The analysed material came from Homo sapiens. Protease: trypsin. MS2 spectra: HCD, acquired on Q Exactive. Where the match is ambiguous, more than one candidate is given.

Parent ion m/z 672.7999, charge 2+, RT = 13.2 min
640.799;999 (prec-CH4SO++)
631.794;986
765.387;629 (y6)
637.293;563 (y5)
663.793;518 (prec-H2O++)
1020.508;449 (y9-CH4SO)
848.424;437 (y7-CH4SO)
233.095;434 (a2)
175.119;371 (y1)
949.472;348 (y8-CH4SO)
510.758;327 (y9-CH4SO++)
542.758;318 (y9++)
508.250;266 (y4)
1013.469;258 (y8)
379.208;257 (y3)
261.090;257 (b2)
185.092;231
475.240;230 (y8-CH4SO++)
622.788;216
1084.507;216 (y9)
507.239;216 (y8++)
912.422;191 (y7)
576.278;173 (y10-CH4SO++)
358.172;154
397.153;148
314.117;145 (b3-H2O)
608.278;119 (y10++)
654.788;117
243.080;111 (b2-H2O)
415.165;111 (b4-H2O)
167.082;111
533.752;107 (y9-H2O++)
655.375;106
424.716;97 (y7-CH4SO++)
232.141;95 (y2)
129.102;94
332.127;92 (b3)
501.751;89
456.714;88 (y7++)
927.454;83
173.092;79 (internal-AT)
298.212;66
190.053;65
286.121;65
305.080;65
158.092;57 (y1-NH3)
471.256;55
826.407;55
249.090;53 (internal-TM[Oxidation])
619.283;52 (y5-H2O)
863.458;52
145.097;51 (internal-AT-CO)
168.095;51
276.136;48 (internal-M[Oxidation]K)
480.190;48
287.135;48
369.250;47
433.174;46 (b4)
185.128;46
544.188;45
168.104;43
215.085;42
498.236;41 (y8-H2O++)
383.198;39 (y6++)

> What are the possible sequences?
EMATM[Oxidation]KEEFGR
Confidence: 99%